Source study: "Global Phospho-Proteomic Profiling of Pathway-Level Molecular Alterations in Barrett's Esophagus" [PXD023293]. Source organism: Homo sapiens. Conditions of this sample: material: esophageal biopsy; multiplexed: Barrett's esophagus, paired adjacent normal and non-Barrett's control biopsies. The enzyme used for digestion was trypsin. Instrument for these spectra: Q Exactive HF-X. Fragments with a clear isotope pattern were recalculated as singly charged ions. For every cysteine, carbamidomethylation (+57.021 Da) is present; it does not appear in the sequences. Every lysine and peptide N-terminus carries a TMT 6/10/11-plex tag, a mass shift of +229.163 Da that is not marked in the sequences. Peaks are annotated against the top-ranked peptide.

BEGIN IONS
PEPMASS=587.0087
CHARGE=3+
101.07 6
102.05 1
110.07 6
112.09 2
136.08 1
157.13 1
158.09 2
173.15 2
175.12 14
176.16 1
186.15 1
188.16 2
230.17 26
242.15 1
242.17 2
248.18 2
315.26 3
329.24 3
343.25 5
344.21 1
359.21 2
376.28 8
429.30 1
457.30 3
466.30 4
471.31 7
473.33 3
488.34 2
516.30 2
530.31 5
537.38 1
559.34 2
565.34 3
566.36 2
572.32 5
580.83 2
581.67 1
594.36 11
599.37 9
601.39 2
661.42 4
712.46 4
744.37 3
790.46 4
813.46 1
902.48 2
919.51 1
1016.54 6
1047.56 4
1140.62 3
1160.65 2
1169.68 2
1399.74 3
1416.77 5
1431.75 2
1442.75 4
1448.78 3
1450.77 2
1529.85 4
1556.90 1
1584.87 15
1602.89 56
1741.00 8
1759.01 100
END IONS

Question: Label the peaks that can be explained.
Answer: 101.07: Imm-Q, 102.05: Imm-E, 112.09: Imm-R-NH3, 158.09: y1-NH3, 175.12: y1, 230.17: intact tag, 315.26: a1, 343.25: b1, 471.31: b2, 580.83: y7++, 599.37: b3, 661.42: y3, 712.46: b4, 790.46: y4, 902.48: y5-NH3, 919.51: y5, 1047.56: y6, 1160.65: y7, 1399.74: y9-NH3, 1416.77: y9, 1759.01: prec

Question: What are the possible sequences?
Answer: LQQLQEEKER, probability 99%